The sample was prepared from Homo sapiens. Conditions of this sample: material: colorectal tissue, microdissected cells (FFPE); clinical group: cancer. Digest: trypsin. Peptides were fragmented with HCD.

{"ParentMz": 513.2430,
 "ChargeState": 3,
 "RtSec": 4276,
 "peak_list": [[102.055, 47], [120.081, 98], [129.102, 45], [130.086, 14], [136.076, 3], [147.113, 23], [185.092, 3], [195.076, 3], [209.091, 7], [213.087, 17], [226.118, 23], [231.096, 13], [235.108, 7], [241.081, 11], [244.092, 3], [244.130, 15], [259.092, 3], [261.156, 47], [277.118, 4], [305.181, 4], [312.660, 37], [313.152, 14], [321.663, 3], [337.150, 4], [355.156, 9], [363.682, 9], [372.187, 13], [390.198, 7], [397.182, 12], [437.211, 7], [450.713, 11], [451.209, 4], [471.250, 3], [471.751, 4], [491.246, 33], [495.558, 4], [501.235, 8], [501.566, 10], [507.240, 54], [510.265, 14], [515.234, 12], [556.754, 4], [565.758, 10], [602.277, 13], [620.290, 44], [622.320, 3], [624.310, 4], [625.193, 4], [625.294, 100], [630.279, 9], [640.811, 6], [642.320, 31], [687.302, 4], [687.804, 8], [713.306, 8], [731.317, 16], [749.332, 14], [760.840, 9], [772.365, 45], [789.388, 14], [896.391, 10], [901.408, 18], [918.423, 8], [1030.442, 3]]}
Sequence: QERLDFEETENK, probability 0.99
Modifications: none; Calculated mass: 1536.7056 Da; Precursor error: +1.0 ppm; Matched intensity: 86%; Protein: Bromodomain-containing protein 8 (BRD8, Q9H0E9); Position in protein: 482-493; Taxon: Homo sapiens
Identified fragments: 102.055 -> immonium E; 120.081 -> immonium F; 129.102 -> y(1)-H2O; 130.086 -> y(1)-NH3; 147.113 -> y(1); 213.087 -> int ET-H2O; 231.096 -> int ET; 241.081 -> b(2)-NH3; 244.092 -> int EN; 244.130 -> y(2)-NH3; 259.092 -> int EE; 261.156 -> y(2); 277.118 -> int FE; 312.660 -> b(5)-H2O++; 313.152 -> b(5)-NH3++; 321.663 -> b(5)++; 372.187 -> y(3)-H2O; 390.198 -> y(3); 397.182 -> b(3)-NH3; 450.713 -> b(7)-H2O++; 451.209 -> b(7)-NH3++; 491.246 -> y(4); 507.240 -> prec-H2O+++; 510.265 -> b(4)-NH3; 515.234 -> b(8)-H2O++; 565.758 -> b(9)-H2O++; 602.277 -> y(5)-H2O; 620.290 -> y(5); 624.310 -> b(5)-H2O; 625.294 -> b(5)-NH3; 630.279 -> b(10)-H2O++; 640.811 -> y(10)++; 642.320 -> b(5); 687.302 -> b(11)-H2O++; 731.317 -> y(6)-H2O; 749.332 -> y(6); 772.365 -> b(6)-NH3; 789.388 -> b(6); 896.391 -> y(7); 901.408 -> b(7)-NH3; 918.423 -> b(7); 1030.442 -> b(8)-NH3